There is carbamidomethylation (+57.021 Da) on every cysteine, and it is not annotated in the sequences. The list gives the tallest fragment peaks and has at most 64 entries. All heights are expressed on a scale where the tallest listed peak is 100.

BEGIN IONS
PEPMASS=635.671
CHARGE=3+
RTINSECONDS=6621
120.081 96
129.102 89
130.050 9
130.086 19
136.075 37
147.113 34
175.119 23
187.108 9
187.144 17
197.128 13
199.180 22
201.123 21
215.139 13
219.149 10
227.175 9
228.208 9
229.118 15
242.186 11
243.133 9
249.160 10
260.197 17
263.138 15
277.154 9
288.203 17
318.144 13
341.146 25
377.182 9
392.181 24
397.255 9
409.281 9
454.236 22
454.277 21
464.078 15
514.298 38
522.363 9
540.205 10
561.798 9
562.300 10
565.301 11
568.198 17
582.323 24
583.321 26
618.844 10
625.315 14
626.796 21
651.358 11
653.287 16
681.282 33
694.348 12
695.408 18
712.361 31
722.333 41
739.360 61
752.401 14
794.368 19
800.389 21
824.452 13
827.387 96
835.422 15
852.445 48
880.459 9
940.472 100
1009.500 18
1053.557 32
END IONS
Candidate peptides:
1. (+42.01)-DLKPENILLDEEGHIK (weak, 55%)
2. another sequence or form (weak, 45%)
Precursor neutral mass: 1903.991 Da
Ions assigned: 147.11 is y1; 260.20 is y2; 397.26 is y3; 454.28 is y4; 583.32 is y5; 712.36 is y6; 827.39 is y7; 940.47 is y8; 1053.56 is y9; 625.32 is b5; 739.36 is b6; 852.45 is b7; 129.10 is y1-18; 130.09 is y1-17; 242.19 is y2-18; 694.35 is y6-18; 722.33 is b6-17; 835.42 is b7-17; 130.05 is a1; 243.13 is a2; 824.45 is a7; 199.18 is int IL-28; 201.12 is int LD-28; 227.18 is int IL; 229.12 is int LD; 341.15 is int PEN

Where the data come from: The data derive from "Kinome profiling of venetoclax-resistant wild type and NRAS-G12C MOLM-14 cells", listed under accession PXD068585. Taxonomy: Homo sapiens. Digestion of the proteins employed trypsin. Fragmentation by HCD; spectra measured on Q Exactive HF.